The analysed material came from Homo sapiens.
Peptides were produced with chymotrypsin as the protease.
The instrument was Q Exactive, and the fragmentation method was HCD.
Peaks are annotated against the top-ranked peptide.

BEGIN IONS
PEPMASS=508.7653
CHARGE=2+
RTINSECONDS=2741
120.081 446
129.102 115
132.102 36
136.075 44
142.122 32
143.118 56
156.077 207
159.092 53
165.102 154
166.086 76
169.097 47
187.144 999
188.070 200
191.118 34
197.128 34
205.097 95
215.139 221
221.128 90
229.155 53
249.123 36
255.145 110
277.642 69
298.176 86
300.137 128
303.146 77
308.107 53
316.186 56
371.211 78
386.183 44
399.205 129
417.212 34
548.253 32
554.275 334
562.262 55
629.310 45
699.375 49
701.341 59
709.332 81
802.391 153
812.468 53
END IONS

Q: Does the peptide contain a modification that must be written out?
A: No modification to report.

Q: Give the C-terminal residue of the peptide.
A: That is histidine (H).

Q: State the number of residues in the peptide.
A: Number of residues: 9.

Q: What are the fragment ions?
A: 120.081 Imm-F; 156.077 y1; 169.097 int(PA); 187.144 a2; 197.128 b2-H2O; 215.139 b2; 221.128 int(TF-CO); 249.123 int(TF); 255.145 y2; 277.642 y5^2; 298.176 b3-H2O; 300.137 int(PAM); 316.186 b3; 386.183 y3; 399.205 int(PAMV); 417.212 int(TFPA); 554.275 y5; 701.341 y6; 802.391 y7

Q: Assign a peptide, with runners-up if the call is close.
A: TITFPAMVH (confidence 99%)

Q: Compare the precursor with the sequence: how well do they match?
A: Taking 508.7653 as the calculated m/z, the error equals 0.0 ppm.

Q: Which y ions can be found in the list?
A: y1, y2, y3, y5, y6 and y7.

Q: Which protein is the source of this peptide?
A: DNA-directed RNA polymerase I subunit RPA1 (POLR1A, O95602), residues 224 to 232.

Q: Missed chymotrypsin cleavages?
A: Missed sites: 0.